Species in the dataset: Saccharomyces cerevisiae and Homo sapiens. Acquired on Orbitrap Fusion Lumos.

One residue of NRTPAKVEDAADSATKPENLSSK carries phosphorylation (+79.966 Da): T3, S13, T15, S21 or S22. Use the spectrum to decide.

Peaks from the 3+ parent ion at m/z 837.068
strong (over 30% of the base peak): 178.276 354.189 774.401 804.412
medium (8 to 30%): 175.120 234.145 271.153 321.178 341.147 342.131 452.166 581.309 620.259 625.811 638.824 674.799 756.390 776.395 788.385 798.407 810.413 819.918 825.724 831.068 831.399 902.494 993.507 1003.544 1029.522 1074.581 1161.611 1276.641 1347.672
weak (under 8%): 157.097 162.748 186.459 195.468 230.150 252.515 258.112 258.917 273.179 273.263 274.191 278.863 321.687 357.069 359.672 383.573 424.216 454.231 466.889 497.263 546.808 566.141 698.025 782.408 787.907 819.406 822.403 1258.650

The assignment to T3 agrees with b3 at 452.166, y12 at 1276.641 and y13 at 1347.672, while the assignment to S13 does not. When tested against b3 at 452.166, y9 at 1003.544 and y13 at 1347.672, the placement at T3 holds and the placement at T15 does not. For b3 at 452.166, y7 at 774.401 and y8 at 902.494, T3 gives a match and placement on S21 gives none. site: T3 | peptide: NRT(ph)PAKVEDAADSATKPENLSSK.

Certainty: 0.99
Peak assignments:
230.15  internal TK
234.15  y2
258.11  internal DAA
271.15  b2
321.18  y3
341.15  internal PEN
354.19  b3-H3PO4
424.22  b7^2
452.17  b3
454.23  internal PENL
497.26  b9-H3PO4^2
581.31  y11^2
620.26  b5
625.81  b12-H3PO4^2
638.82  y12^2
674.80  b12^2
756.39  y7-H2O
774.40  y7
804.41  parent-H3PO4^3
831.07  parent-H2O^3
831.40  parent-NH3^3
902.49  y8
993.51  b9-H3PO4
1003.54  y9
1029.52  y20^2
1074.58  y10
1161.61  y11
1276.64  y12
1347.67  y13